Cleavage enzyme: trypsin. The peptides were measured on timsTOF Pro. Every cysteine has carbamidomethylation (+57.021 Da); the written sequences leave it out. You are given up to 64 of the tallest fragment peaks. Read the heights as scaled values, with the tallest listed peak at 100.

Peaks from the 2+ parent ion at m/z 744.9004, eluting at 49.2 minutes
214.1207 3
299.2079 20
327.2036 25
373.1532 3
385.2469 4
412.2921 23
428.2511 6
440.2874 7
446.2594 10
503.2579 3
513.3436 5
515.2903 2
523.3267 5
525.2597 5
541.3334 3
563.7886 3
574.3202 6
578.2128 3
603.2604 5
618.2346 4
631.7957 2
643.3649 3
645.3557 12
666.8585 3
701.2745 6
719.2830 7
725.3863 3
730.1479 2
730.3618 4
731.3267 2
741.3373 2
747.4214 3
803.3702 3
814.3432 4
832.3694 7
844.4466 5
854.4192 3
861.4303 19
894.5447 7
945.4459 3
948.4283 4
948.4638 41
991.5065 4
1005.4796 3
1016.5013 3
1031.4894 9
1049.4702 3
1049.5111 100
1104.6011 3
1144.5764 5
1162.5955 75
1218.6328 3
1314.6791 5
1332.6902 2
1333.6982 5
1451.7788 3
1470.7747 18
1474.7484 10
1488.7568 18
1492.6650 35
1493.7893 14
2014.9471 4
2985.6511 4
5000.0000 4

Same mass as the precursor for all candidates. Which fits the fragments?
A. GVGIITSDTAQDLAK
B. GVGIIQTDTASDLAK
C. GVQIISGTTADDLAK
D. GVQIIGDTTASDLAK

Choice A, GVGIITSDTAQDLAK.

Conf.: firm
Assignments:
b3 214.1207
a4 299.2079
b4 327.2036
internal-GIIT 385.2469
a5 412.2921
y4-H2O 428.2511
b5 440.2874
y4 446.2594
a6 513.3436
b6-H2O 523.3267
y10++ 525.2597
b6 541.3334
y5 574.3202
y6 645.3557
y13++ 666.8585
b8-H2O 725.3863
b9 844.4466
y8 861.4303
y9 948.4638
y10-H2O 1031.4894
y10 1049.5111
y11-H2O 1144.5764
y11 1162.5955
y13-H2O 1314.6791
y13 1332.6902